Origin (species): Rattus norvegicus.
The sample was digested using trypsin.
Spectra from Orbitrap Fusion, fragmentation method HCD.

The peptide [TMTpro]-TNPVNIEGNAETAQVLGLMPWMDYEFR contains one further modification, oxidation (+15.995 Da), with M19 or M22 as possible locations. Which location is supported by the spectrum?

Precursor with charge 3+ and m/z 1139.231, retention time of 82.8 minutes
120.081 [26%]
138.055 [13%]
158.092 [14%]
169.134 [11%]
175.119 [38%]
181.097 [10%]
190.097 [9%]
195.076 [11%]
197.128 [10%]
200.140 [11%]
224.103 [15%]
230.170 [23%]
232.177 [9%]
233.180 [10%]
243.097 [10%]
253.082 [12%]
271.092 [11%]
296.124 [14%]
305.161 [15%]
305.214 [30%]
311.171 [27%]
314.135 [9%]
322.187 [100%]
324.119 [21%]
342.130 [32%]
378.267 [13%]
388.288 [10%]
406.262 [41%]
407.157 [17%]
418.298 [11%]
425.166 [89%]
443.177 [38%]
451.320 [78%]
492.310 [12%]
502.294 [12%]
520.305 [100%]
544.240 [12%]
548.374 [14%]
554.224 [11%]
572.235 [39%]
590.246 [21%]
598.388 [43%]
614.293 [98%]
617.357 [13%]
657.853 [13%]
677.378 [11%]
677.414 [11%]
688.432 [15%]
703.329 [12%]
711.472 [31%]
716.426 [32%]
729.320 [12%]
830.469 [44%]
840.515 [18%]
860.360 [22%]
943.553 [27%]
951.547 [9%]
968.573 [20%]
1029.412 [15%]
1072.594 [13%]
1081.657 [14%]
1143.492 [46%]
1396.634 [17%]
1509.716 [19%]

There is a fit between y6 at 860.360 and y8 at 1143.492 and M19, and none between y6 at 860.360 and y8 at 1143.492 and M22. Site assignment: M19 ([TMTpro]-TNPVNIEGNAETAQVLGLM[Oxidation]PWMDYEFR).

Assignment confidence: 0.90
Ions assigned: 175.119 -> y1, 322.187 -> y2, 614.293 -> y4, 729.320 -> y5, 860.360 -> y6, 1143.492 -> y8, 406.262 -> b1, 520.305 -> b2, 617.357 -> b3, 716.426 -> b4, 830.469 -> b5, 943.553 -> b6, 1072.594 -> b7, 158.092 -> y1-NH3, 305.161 -> y2-NH3, 1029.412 -> y7-NH3, 1396.634 -> y11-CH4SO, 1509.716 -> y12-CH4SO, 502.294 -> b2-H2O, 378.267 -> a1, 492.310 -> a2, 688.432 -> a4, 169.134 -> internal PV-CO, 197.128 -> internal PV, 311.171 -> internal NPV, 120.081 -> immonium F, 305.214 -> tag ion